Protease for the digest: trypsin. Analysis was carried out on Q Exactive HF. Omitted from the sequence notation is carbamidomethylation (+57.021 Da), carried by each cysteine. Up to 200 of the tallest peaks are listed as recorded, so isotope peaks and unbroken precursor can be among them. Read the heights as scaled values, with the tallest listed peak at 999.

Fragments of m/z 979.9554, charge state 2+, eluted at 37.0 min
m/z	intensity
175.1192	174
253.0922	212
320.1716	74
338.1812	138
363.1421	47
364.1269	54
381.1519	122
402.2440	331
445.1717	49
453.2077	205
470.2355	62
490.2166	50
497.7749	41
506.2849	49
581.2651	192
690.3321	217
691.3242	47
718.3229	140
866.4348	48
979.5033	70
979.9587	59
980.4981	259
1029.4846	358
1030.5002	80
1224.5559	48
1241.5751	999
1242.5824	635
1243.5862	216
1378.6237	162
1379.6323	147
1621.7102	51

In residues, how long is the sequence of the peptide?
The peptide has 16 residues.

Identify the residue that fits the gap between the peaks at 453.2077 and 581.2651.
Gap 128.0574: glutamine (Q), residue mass 128.0586.

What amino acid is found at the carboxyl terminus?
R, that is, arginine.

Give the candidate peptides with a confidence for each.
SLHDQHPDYSYVDLNR
Chance of being right: 99%

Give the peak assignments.
175.1192 y1 | 253.0922 internal HD | 320.1716 b3-H2O | 338.1812 b3 | 381.1519 internal HDQ | 402.2440 y3 | 453.2077 b4 | 581.2651 b5 | 690.3321 a6 | 718.3229 b6 | 866.4348 y7 | 1224.5559 y10-NH3 | 1241.5751 y10 | 1242.5824 y10 M+1 | 1243.5862 y10 M+2 | 1378.6237 y11 | 1379.6323 y11 M+1 | 1621.7102 y13

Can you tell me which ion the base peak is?
Assignment for m/z 1241.5751: y10, i.e. the last 10 residues (PDYSYVDLNR), charge 1+.

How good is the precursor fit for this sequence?
The m/z should be 979.9532 in theory, so the error is +2.2 ppm.

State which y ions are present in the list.
y1, y3, y7, y10, y11 and y13.